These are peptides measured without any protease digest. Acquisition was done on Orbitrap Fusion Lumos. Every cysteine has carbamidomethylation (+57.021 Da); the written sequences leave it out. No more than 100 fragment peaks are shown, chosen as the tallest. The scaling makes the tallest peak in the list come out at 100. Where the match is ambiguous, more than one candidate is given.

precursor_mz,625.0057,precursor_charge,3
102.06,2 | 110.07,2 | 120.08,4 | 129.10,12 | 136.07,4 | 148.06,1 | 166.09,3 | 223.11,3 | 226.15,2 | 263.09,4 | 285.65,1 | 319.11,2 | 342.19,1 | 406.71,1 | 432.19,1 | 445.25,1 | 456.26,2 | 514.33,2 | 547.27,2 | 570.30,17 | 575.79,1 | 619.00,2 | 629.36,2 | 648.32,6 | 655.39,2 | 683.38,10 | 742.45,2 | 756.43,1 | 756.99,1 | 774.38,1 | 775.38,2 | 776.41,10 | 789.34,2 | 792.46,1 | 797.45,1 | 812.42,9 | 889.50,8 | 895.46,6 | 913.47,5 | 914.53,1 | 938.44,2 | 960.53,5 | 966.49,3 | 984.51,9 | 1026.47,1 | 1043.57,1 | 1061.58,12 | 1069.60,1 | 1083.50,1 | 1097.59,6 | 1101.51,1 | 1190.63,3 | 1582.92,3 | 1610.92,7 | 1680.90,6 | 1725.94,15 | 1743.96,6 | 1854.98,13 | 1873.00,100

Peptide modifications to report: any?
None to report.

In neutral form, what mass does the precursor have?
Taking the proton mass 1.00728 off the m/z and then multiplying by 3 gives 1871.995 Da.

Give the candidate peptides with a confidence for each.
RDALNIETAIKTKGVDE - high, 99%

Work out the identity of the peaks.
* 102.06 = imm E
* 148.06 = y1
* 263.09 = y2
* 285.65 = b5 2+
* 342.19 = b6 2+
* 406.71 = b7 2+
* 445.25 = y8 2+
* 456.26 = b4
* 547.27 = y5
* 570.30 = b5
* 619.00 = precursor-H2O 3+
* 648.32 = y6
* 655.39 = a6
* 683.38 = b6
* 756.43 = b14 2+
* 776.41 = y7
* 797.45 = b15-NH3 2+
* 812.42 = b7
* 889.50 = y8
* 895.46 = b8-H2O
* 913.47 = b8
* 960.53 = y9
* 966.49 = b9-H2O
* 984.51 = b9
* 1043.57 = y10-H2O
* 1061.58 = y10
* 1069.60 = a10
* 1097.59 = b10
* 1190.63 = y11
* 1582.92 = a15
* 1610.92 = b15
* 1725.94 = b16
* 1873.00 = precursor

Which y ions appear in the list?
y1, y2, y5, y6, y7, y8, y9, y10 and y11.

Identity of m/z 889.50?
m/z 889.50 is labelled y8, which refers to the last 8 residues (IKTKGVDE), charge 1+.

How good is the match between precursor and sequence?
The theoretical value, m/z 625.0057, yields a relative error of 0.0 ppm.